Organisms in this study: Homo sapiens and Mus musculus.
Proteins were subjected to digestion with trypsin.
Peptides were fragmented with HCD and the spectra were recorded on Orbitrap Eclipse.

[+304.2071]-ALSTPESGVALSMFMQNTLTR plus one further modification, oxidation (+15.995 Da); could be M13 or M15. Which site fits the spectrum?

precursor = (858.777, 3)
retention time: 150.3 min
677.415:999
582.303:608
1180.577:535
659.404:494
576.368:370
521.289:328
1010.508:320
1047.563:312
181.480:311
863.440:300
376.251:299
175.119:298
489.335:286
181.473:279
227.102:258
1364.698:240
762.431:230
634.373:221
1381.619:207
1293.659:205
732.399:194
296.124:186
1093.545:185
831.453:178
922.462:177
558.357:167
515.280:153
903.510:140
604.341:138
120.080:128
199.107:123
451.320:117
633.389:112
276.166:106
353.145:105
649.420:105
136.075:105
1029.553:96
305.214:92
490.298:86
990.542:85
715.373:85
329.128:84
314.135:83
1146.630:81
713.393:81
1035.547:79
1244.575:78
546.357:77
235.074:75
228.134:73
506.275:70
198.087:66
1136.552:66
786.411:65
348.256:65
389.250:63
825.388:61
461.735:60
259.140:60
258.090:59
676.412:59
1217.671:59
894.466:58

Supporting ion data: y7 at 863.440 and y8 at 1010.508. Fit: M13, not M15. With the modification at M13, the peptide reads [+304.2071]-ALSTPESGVALSM[+15.9949]FMQNTLTR.

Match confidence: 0.99
Fragment ions:
- F immonium, 120.08
- y1, 175.12
- TP internal, 199.11
- PE internal, 227.10
- GVA internal, 228.13
- SM[+15.9949] internal, 235.07
- y2-NH3, 259.14
- y2, 276.17
- PES-H2O internal, 296.12
- intact tag, 305.21
- PES internal, 314.14
- a1, 348.26
- b1, 376.25
- y3, 389.25
- b2, 489.34
- y4, 490.30
- b3-H2O, 558.36
- b3, 576.37
- y5, 604.34
- a4, 649.42
- b4-H2O, 659.40
- b4, 677.42
- y6-NH3, 715.37
- y6, 732.40
- y7, 863.44
- b6, 903.51
- b7, 990.54
- y8, 1010.51
- b8-H2O, 1029.55
- b8, 1047.56
- y9-CH4SO, 1093.55
- b9, 1146.63
- y10-CH4SO, 1180.58
- b10, 1217.67
- y10, 1244.58
- y11-CH4SO, 1293.66
- y12-CH4SO, 1364.70